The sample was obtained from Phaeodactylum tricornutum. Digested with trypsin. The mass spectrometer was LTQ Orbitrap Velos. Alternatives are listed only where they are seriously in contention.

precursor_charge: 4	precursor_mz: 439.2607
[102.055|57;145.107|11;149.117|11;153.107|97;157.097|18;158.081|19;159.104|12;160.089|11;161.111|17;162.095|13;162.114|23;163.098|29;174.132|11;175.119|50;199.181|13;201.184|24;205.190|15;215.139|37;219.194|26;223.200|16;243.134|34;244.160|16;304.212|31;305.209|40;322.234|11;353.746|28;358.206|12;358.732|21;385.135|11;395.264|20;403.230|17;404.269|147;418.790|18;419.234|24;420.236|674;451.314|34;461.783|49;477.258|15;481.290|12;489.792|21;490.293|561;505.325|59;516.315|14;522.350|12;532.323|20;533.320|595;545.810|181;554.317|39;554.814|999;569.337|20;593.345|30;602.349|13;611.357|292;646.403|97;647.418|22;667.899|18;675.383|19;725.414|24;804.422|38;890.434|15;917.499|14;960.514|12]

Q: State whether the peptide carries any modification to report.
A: Yes, it is modified: an iTRAQ 8-plex tag on the N-terminus and an iTRAQ 8-plex tag on K9.

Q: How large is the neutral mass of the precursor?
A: First m/z − 1.00728, then × 4: 1753.014 Da.

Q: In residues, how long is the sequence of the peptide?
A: 10 amino acid residues.

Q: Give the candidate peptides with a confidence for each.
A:
1) (itraq8)-DILEGDTVK(itraq8)R | 99%

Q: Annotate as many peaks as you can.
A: 102.055 (E immonium); 175.119 (y1); 215.139 (int. LE-CO); 243.134 (int. LE); 304.212 (y2^2); 305.209 (intact tag); 353.746 (y3^2); 395.264 (y4-H2O^2); 404.269 (y4^2); 420.236 (b1); 461.783 (y5^2); 481.290 (y6-H2O^2); 490.293 (y6^2); 505.325 (a2); 533.320 (b2); 545.810 (y7-H2O^2); 554.814 (y7^2); 602.349 (y8-H2O^2); 611.357 (y8^2); 646.403 (b3); 667.899 (y9^2)

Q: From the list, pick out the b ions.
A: b1, b2 and b3.

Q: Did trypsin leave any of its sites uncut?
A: 1 missed, following K9.

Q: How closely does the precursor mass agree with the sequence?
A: Compared with the calculated m/z (439.2622), the error amounts to -3.3 ppm.

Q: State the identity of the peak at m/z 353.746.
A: m/z 353.746 is labelled y3^2, which refers to the last 3 residues (VKR), charge 2+.